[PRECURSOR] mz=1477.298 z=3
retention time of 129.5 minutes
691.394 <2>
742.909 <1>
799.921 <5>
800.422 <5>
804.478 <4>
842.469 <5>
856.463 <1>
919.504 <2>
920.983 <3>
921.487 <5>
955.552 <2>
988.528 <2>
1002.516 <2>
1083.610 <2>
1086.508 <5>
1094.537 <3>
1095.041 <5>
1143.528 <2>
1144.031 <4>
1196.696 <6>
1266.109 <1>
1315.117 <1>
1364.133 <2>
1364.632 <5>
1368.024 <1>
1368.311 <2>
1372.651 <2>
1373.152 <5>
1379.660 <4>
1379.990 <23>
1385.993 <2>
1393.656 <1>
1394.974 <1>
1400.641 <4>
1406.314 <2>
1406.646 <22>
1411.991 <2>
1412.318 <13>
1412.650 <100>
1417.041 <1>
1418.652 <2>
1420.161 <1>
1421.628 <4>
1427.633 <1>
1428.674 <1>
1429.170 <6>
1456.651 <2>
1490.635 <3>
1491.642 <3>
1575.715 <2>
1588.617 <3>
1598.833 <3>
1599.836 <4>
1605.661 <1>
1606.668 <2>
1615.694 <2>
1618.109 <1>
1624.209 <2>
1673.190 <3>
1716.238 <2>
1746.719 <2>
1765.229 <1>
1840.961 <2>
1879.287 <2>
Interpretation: (+229.16)-NNIRDIQISAEDLEYS(+79.97)DNNNVDS(+79.97)GYDS(+79.97)DINSNK(+229.16)
Certainty: 75%
Also possible: (+229.16)-NNIRDIQISAEDLEYS(+79.97)DNNNVDSGY(+79.97)DS(+79.97)DINSNK(+229.16) (20%)
Too few site-determining ions to place the modification firmly.
Species: Plasmodium falciparum
Observed mass: 4428.872 Da
Fragment assignments (first sequence): 691.394 y4, 799.921 b12++, 800.422 b12++ iso1, 804.478 y5, 842.469 b5, 856.463 b13++, 919.504 y6, 920.983 b14++, 921.487 b14++ iso1, 955.552 b6, 988.528 y7-H3PO4, 1002.516 b15++, 1083.610 b7, 1086.508 y7, 1094.537 b17-H3PO4++, 1095.041 b17-H3PO4++ iso1, 1143.528 b17++, 1144.031 b17++ iso1, 1196.696 b8, 1364.133 b21++, 1364.632 b21++ iso1, 1372.651 b22-H3PO4++, 1373.152 b22-H3PO4++ iso1, 1421.628 y10, 1490.635 y11-H3PO4, 1491.642 y11-H3PO4 iso1, 1588.617 y11, 1598.833 b12, 1599.836 b12 iso1, 1605.661 y12-H3PO4, 1606.668 b25-NH3++, 1840.961 b14

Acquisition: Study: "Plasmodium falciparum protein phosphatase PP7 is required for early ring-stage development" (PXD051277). Sampled organism(s): Plasmodium falciparum 3D7. Recorded for this sample: strain: 3D7 DiCre PP7-HA:loxP; material: schizonts (saponin-lysed parasite pellet); medium: RPMI 1640 with Albumax II in human erythrocytes; extract: SMOAC phosphopeptide enrichment, basic reversed-phase fractionation; tmt channels: vehicle (DMSO) vs rapamycin-induced PP7 disruption, 5 each; fraction: fraction 4. Peptides were produced with trypsin as the protease. Spectra from Orbitrap Eclipse, fragmentation method CID.